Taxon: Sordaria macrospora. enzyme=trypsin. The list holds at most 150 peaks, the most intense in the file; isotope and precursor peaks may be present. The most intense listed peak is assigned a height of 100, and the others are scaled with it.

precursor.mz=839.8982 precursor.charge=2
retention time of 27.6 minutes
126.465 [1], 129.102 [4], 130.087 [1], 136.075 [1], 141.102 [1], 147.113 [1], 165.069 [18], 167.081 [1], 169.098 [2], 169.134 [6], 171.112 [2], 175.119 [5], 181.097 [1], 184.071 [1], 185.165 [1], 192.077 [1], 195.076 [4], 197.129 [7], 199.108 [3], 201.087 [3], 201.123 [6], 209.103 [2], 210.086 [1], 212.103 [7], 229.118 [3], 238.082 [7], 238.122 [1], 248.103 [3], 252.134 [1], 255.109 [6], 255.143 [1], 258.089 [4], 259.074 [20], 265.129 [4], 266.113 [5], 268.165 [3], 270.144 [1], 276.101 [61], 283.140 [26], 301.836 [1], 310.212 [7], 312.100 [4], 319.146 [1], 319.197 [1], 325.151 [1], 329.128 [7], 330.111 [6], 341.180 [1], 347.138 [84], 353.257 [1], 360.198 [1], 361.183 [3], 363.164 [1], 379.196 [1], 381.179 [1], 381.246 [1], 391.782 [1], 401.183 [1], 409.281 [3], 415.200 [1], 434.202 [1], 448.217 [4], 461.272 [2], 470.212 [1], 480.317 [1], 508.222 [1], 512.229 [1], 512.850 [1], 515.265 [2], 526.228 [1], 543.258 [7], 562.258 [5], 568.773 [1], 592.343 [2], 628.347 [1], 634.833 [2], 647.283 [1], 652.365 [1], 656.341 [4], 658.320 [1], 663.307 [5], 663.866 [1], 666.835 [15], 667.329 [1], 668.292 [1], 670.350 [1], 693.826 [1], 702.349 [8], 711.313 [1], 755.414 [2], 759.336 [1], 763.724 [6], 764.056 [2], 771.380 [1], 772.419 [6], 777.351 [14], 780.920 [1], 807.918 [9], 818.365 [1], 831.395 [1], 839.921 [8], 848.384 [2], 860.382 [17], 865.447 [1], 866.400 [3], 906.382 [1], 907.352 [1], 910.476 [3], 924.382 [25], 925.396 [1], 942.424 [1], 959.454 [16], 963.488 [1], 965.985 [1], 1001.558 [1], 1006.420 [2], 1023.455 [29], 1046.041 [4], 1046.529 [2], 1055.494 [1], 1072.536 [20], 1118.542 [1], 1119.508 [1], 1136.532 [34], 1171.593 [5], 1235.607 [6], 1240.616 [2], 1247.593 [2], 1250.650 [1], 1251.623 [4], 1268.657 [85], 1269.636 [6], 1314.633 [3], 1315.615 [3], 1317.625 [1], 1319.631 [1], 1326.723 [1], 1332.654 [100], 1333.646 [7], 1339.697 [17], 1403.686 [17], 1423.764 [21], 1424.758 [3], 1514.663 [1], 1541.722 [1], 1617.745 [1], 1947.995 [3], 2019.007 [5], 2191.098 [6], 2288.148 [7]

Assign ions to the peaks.
175.12 y1 +R, 361.18 y3 +GE, 448.22 y4 +S, 562.26 y5 +N, 663.31 y6 +T, 777.35 y7 +N, 924.38 y8 +M[Oxidation], 1023.46 y9 +V, 512.23 y9++, 1136.53 y10 +L, 568.77 y10++, 1235.61 y11 +V, 1332.65 y12 +P, 666.84 y12++, 1403.69 y13 +A, 702.35 y13++, 276.10 b2 +M[Oxidation]Q, 347.14 b3 +A, 543.26 b5 +PV, 656.34 b6 +L, 755.41 b7 +V, 759.34 y7-H2O, 860.38 y8-CH4SO, 906.38 y8-H2O, 907.35 y8-NH3, 959.45 y9-CH4SO, 1006.42 y9-NH3, 1072.54 y10-CH4SO, 1118.54 y10-H2O, 1119.51 y10-NH3, 1268.66 y12-CH4SO, 1314.63 y12-H2O, 1315.62 y12-NH3, 634.83 y12-CH4SO++, 658.32 y12-NH3++, 1339.70 y13-CH4SO, 670.35 y13-CH4SO++, 212.10 b2-CH4SO, 258.09 b2-H2O, 259.07 b2-NH3, 283.14 b3-CH4SO, 329.13 b3-H2O, 330.11 b3-NH3, 526.23 b5-NH3, 592.34 b6-CH4SO, 248.10 a2, 319.15 a3, 515.27 a5, 628.35 a6, 831.40 precursor-NH3++, 141.10 int AP-CO, 169.10 int AP, 169.13 int PV-CO, 197.13 int PV, 268.17 int APV, 310.21 int PVL, 360.20 int LVM[Oxidation], 409.28 int PVLV, 1333.65 y12 13C

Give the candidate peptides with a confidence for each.
1. M[Oxidation]QAPVLVM[Oxidation]NTNSGER (confidence 99%)

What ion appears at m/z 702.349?
The peak at m/z 702.349 is y13++: the last 13 residues (APVLVMNTNSGER), charge 2+.